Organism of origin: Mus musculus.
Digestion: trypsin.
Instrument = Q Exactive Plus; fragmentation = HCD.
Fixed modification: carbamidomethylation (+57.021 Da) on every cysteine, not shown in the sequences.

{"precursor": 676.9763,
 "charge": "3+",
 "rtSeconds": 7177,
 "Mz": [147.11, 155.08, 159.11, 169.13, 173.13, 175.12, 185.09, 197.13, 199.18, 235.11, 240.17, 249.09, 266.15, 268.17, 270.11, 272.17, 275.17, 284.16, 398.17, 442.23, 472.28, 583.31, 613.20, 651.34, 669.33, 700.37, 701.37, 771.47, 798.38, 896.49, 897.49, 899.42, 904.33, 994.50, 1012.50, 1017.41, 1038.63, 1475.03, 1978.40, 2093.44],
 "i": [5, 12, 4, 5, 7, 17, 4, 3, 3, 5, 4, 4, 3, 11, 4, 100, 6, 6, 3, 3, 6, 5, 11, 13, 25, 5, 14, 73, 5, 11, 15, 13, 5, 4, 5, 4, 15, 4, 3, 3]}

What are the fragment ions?
| m/z | ion |
|---|---|
| 272.17 | y2 |
| 669.33 | y6 |
| 175.12 | y1 |
| 899.42 | y8 |
| 613.20 | b5 |
| 1012.50 | y9 |
| 904.33 | b7 |
| 798.38 | y7 |
| 994.50 | y9-18 |
| 185.09 | b2-64 |
| 1017.41 | b8 |
| 249.09 | b2 |
| 398.17 | PNAD internal |

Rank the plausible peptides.
* TM(+15.99)GFCYQILTEPNADPR (near certain)

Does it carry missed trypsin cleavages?
Missed cleavages: none.

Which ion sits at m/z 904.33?
m/z: 904.33 | Ion: b7 | Description: the first 7 residues (TMGFCYQ), charge 1+

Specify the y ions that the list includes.
y1, y2, y6, y7, y8 and y9.

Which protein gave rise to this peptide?
Importin-7 (Ipo7, Q9EPL8), residues 411 to 427.